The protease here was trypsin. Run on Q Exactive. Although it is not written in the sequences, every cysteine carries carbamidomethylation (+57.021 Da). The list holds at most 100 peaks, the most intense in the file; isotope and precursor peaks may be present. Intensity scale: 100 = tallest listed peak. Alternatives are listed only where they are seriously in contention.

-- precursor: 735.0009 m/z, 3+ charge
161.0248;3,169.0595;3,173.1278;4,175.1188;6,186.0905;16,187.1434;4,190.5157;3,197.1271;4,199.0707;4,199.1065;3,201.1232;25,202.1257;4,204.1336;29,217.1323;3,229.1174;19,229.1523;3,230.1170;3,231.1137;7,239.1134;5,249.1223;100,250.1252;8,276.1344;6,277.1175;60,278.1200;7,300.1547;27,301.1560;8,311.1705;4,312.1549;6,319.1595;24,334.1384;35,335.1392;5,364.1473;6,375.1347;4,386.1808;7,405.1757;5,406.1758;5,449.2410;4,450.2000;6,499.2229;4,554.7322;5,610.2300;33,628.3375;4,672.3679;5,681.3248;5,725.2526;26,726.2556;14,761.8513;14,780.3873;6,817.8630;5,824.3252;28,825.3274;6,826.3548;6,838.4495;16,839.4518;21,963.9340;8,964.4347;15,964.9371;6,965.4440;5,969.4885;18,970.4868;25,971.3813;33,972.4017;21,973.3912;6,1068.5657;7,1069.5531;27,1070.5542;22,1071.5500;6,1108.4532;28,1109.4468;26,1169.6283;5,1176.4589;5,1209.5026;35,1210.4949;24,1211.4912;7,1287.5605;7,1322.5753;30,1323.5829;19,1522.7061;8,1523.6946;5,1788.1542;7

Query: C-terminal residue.
The residue is lysine (K).

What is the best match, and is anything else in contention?
FEGAFESLLTHFVDCMDGK (prob. 99%)

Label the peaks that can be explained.
204.1336 y2, 319.1595 y3, 450.2000 y4, 610.2300 y5, 725.2526 y6, 824.3252 y7, 971.3813 y8, 1108.4532 y9, 554.7322 y9++, 1209.5026 y10, 1322.5753 y11, 1522.7061 y13, 761.8513 y13++, 963.9340 y17++, 277.1175 b2, 334.1384 b3, 405.1757 b4, 817.8630 y14-NH3++, 681.3248 b12-H2O++, 249.1223 a2, 173.1278 internal SL-CO, 201.1232 internal SL, 239.1134 internal TH, 276.1344 internal GAF, 364.1473 internal FES, 375.1347 internal VDC, 386.1808 internal THF, 202.1257 internal SL isotope, 250.1252 a2 isotope, 278.1200 b2 isotope, 335.1392 b3 isotope, 726.2556 y6 isotope, 825.3274 y7 isotope, 964.4347 y17++ isotope, 964.9371 y17++ 2nd isotope, 965.4440 y17++ 3rd isotope, 1109.4468 y9 isotope, 1323.5829 y11 isotope

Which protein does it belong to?
IolG (MEDL_37342, A0A8S3SU72), residues 331 to 349.

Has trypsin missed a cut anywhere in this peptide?
No.

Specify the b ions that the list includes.
b2, b3 and b4.

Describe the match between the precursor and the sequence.
theoretical_mz=734.9993; error=+2.1 ppm.